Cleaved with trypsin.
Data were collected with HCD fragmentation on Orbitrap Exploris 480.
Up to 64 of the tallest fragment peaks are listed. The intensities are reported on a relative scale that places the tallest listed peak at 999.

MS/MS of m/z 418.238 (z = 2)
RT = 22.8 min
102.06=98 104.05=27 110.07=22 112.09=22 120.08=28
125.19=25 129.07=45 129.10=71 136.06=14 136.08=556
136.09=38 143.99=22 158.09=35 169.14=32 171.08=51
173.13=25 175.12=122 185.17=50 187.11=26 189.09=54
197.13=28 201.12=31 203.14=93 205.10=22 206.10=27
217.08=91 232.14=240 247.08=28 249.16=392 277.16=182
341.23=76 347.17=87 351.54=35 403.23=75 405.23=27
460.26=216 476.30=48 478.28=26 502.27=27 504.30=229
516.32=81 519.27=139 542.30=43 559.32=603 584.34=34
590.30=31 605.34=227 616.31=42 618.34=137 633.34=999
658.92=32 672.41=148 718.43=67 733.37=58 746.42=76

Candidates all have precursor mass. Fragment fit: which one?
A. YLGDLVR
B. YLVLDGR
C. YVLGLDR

Option B, YLVLDGR. Looking at matched b and y ions, we get 4 for A, 7 for B and 4 for C.

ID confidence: 99%
Marked peaks:
y1	175.12
y2	232.14
y3	347.17
y4	460.26
y5	559.32
y6	672.41
b2	277.16
y1-NH3	158.09
y5-NH3	542.30
a2	249.16
imm R-NH3	112.09
imm Y	136.08